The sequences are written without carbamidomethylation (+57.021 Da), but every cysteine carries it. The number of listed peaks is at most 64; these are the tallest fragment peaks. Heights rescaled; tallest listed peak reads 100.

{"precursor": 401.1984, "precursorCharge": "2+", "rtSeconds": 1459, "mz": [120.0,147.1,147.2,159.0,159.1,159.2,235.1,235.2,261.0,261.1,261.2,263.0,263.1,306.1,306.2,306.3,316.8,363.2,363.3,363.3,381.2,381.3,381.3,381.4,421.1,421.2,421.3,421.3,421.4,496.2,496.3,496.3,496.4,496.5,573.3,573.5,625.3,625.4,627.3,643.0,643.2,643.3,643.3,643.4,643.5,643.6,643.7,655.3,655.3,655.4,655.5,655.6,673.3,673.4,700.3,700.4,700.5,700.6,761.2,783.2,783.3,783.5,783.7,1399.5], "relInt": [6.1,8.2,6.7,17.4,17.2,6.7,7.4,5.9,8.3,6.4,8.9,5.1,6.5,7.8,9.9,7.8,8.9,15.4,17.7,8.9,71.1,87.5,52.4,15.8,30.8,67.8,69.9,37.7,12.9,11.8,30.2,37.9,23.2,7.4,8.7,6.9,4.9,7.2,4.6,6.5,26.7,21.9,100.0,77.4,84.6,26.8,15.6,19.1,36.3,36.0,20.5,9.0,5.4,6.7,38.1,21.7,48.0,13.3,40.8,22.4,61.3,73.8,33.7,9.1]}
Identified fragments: 120.0 immonium F, 147.1 y1, 159.0 b2, 306.2 b3, 363.3 y3-H2O, 381.3 y3, 421.3 b4, 496.3 y4, 625.4 y5-H2O, 627.3 a6, 643.3 y5, 655.3 b6, 700.5 y6
Best hit: TGFDPHK [0.99]
PTMs: none
Chemical formula: C36H52N10O11
Theoretical neutral mass: 800.3817 Da
Precursor error: +0.7 ppm
Explained intensity: 28%
Precursor neutral mass: 800.382 Da
Specificity: one end was not made by the enzyme

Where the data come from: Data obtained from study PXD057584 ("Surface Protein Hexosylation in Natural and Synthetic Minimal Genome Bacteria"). Species listed for the study: Mycoplasmoides genitalium G37 and Mycoplasma mycoides subsp. capri str. GM12. The study tests whether the surface protein hexosylation system, which uses hexoses cleaved from exogenous oligosaccharides, is conserved in minimal-genome mycoplasmas, including the synthetic minimal bacterium JCVI-Syn3A. Membrane-enriched proteins were digested and analysed by LC-MS/MS to find hexosylated peptides and sites. Sample details: strain: JCVI-Syn3A; material: membrane-enriched cell fraction; genotype: synthetic minimal genome; medium: SP4 medium with 3 mg/mL maltose; time: stationary phase; extract: trypsin/Lys-C digest, C18 cleanup. Protease used: trypsin. MS used: LTQ Orbitrap Velos Pro. Fragments were measured at unit resolution, so match them within 0.5 m/z.